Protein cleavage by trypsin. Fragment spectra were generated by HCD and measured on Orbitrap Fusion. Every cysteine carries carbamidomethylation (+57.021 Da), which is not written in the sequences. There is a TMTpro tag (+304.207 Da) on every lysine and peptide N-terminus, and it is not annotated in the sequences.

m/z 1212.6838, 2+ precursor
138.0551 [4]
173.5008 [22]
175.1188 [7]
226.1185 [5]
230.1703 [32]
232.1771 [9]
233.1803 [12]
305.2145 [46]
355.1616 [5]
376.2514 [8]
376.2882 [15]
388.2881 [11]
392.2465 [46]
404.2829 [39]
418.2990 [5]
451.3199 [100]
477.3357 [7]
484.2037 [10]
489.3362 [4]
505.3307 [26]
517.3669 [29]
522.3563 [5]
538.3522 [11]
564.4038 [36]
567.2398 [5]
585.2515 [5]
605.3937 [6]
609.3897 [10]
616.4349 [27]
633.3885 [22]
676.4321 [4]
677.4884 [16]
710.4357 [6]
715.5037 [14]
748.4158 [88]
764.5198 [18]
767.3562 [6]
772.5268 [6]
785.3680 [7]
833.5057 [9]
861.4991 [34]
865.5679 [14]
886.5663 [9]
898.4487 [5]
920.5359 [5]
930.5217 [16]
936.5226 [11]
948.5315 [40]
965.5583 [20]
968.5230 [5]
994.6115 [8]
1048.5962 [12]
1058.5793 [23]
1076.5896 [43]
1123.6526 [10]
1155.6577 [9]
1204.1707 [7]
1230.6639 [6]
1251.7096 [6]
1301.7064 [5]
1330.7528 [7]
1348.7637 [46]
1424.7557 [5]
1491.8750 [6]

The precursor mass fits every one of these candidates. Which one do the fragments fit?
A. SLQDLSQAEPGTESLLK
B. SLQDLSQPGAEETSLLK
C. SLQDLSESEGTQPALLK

B

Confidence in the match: probable, 90%
Interpreted peaks:
226.1185,internal-QP
305.2145,intact tag
355.1616,internal-PGAE
392.2465,b_1
451.3199,y_1
477.3357,a_2
484.2037,internal-PGAEE
505.3307,b_2
564.4038,y_2
585.2515,internal-PGAEET
605.3937,a_3
633.3885,b_3
677.4884,y_3
748.4158,b_4
764.5198,y_4
833.5057,a_5
861.4991,b_5
865.5679,y_5
920.5359,a_6
930.5217,b_6-H2O
948.5315,b_6
994.6115,y_6
1048.5962,a_7
1058.5793,b_7-H2O
1076.5896,b_7
1123.6526,y_7
1204.1707,p-NH3²⁺
1230.6639,b_9
1251.7096,y_9
1301.7064,b_10
1330.7528,y_10-H2O
1348.7637,y_10